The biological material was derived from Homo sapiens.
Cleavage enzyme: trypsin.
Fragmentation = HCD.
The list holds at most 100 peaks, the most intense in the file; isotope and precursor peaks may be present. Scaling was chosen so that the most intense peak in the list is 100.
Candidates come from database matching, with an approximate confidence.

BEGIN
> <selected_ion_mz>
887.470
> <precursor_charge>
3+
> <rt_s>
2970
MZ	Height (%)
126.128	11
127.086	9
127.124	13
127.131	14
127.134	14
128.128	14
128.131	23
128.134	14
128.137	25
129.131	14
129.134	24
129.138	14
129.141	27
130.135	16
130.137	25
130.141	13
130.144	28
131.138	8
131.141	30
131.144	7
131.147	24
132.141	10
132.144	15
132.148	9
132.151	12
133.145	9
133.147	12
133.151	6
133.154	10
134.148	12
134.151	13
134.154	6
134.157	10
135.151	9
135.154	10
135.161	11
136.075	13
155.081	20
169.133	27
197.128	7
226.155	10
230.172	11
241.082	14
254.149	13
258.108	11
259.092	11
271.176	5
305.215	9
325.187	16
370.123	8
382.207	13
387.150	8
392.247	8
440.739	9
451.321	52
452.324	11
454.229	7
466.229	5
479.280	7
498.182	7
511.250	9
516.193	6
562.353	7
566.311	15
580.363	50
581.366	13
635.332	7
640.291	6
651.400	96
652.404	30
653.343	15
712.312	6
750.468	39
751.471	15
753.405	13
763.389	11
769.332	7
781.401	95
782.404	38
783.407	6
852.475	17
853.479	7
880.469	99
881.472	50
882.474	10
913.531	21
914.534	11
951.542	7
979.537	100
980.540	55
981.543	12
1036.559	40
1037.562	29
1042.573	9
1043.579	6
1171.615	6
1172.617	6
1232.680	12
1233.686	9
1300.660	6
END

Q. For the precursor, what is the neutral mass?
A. 2659.388 Da; that is (m/z − 1.00728) times 3.

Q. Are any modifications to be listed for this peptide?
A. Yes, this peptide has a TMTpro tag on the N-terminus and a TMTpro tag on K19.

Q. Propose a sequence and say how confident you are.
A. [TMTpro]-SSSSQVVGPVQEEEYVAEK[TMTpro]
Confidence in the match: 99%

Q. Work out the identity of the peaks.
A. 979.537 [b7], 880.469 [b6], 651.400 [y3], 781.401 [b5], 980.540 [b7 iso1], 451.321 [y1], 580.363 [y2], 881.472 [b6 iso1], 1036.559 [b8], 750.468 [y4], 782.404 [b5 iso1], 131.141 [reporter], 652.404 [y3 iso1], 1037.562 [b8 iso1], 130.144 [reporter], 169.133 [internal-PV-CO], 129.141 [reporter], 130.137 [reporter], 128.137 [reporter], 131.147 [reporter], 129.134 [reporter], 128.131 [reporter], 913.531 [y5], 155.081 [internal-GP], 852.475 [a6], 325.187 [internal-PVQ], 130.135 [reporter], 751.471 [y4 iso1], 653.343 [b4], 132.144 [reporter], 566.311 [b3], 127.134 [reporter], 129.131 [reporter], 129.138 [reporter], 128.128 [reporter], 241.082 [internal-EE-H2O], 128.134 [reporter], 127.131 [reporter], 753.405 [a5], 382.207 [internal-GPVQ], 127.124 [reporter], 136.075 [imm Y], 130.141 [reporter], 134.151 [reporter], 581.366 [y2 iso1], 254.149 [internal-VGP], 1232.680 [b10], 133.147 [reporter], 132.151 [reporter], 981.543 [b7 iso2], 134.148 [reporter], 452.324 [y1 iso1], 258.108 [internal-QE], 763.389 [b5-H2O], 135.161 [reporter], 914.534 [y5 iso1], 259.092 [internal-EE], 126.128 [reporter], 132.141 [reporter], 135.154 [reporter], 882.474 [b6 iso2], 134.157 [reporter], 133.154 [reporter], 127.086 [internal-GP-CO], 133.145 [reporter], 135.151 [reporter], 305.215 [intact tag], 1042.573 [y6], 1233.686 [b10 iso1], 132.148 [reporter], 387.150 [internal-QEE], 392.247 [b1], 131.138 [reporter], 562.353 [y2-H2O], 951.542 [a7], 635.332 [b4-H2O], 197.128 [internal-PV], 131.144 [reporter], 454.229 [internal-PVQE], 853.479 [a6 iso1], 479.280 [b2], 1300.660 [y8], 133.151 [reporter], 516.193 [internal-QEEE], 1171.615 [y7], 712.312 [internal-PVQEEE], 1172.617 [y7 iso1], 783.407 [b5 iso2], 1043.579 [y6 iso1], 134.154 [reporter]

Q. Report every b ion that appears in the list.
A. b1, b2, b3, b4, b5, b6, b7, b8 and b10.

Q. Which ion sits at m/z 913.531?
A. Peak m/z 913.531 -> y5: the last 5 residues (YVAEK), charge 1+.